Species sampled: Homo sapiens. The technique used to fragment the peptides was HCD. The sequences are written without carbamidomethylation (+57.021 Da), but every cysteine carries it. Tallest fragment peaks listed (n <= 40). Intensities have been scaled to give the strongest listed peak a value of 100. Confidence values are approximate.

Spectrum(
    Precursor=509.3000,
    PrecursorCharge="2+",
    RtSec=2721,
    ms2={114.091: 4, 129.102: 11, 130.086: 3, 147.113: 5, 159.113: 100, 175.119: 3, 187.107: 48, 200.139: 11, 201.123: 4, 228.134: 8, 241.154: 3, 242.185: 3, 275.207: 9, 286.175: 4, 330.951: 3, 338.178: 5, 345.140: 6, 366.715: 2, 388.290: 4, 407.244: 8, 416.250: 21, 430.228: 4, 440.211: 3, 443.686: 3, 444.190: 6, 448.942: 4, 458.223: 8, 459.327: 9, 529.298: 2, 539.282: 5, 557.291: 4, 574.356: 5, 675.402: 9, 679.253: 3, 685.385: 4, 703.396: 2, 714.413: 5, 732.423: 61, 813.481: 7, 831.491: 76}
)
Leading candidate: SVVGTDALKK (confidence 99%)
Mods: none
Elemental formula: C44H80N12O15
Source protein: U4/U6 small nuclear ribonucleoprotein Prp4 (PRPF4, O43172)
Protein positions: 138-147
Taxon: Homo sapiens
Observed mass: 1016.585 Da
Order taken from the database: S1-V2
Peak identities: y1-H2O 129.10, y1-NH3 130.09, y1 147.11, a2 159.11, b2 187.11, int. LK 242.19, y2 275.21, b3 286.18, int. GTDA 345.14, y7^2 366.72, y3 388.29, y8-H2O^2 407.24, y8^2 416.25, y4 459.33, y5 574.36, y6 675.40, y7-H2O 714.41, y7 732.42, y8-H2O 813.48, y8 831.49